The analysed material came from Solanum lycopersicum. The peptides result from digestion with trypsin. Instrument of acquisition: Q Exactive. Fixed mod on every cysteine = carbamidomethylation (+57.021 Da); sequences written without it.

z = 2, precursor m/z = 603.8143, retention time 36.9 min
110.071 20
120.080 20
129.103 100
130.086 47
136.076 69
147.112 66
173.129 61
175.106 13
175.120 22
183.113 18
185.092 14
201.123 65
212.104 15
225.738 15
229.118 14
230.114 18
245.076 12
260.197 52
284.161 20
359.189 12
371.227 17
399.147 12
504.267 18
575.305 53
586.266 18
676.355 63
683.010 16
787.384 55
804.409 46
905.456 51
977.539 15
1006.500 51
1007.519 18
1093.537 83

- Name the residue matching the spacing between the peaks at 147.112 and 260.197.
  For a gap of 113.085, the match is leucine or isoleucine (L/I), with residue mass 113.084.

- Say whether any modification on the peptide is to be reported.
  No modifications to list.

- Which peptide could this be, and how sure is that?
  ISTTQTADELK [99%]

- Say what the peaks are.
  {"147.11": "y1", "260.20": "y2", "504.27": "y4", "575.31": "y5", "676.36": "y6", "804.41": "y7", "905.46": "y8", "1006.50": "y9", "1093.54": "y10", "201.12": "b2", "129.10": "y1-H2O", "130.09": "y1-NH3", "371.23": "y3-H2O", "787.38": "y7-NH3", "183.11": "b2-H2O", "284.16": "b3-H2O", "173.13": "a2", "212.10": "TQ-H2O internal", "230.11": "TQ internal", "245.08": "DE internal"}

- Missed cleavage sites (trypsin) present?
  Zero missed sites.